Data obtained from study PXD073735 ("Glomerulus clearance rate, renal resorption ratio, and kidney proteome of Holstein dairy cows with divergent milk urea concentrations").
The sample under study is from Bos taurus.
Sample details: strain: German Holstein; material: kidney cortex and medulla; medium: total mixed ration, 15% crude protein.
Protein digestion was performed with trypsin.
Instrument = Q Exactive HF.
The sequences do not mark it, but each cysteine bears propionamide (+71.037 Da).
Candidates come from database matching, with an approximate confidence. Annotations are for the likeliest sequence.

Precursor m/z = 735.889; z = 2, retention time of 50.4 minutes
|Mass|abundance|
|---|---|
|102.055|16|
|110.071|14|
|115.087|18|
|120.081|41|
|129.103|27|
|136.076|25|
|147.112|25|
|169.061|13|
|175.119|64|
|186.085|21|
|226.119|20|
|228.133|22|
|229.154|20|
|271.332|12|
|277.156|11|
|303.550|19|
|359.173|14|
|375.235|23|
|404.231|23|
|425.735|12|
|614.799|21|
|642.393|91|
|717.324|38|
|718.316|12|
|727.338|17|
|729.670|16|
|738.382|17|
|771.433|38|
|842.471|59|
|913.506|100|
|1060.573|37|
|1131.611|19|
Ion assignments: 175.119 [y1 +R], 375.235 [y3 +SL], 642.393 [y6 +PAV], 771.433 [y7 +E], 842.471 [y8 +A], 913.506 [y9 +A], 1060.573 [y10 +F], 1131.611 [y11 +A], 186.085 [b2 +GQ], 169.061 [b2-NH3], 226.119 [GPA internal], 102.055 [Imm-E], 120.081 [Imm-F]
Hits:
1. GQGPAFAAEPAVSLR, probability 99%
PTMs: none; Theoretical neutral mass: 1469.7627 Da; Matched intensity: 60%; Backbone bonds with an ion: 9 of 14; Protein: C2CD2L protein (C2CD2L, A7Z071); Species: Bos taurus; Neutral mass: 1469.763 Da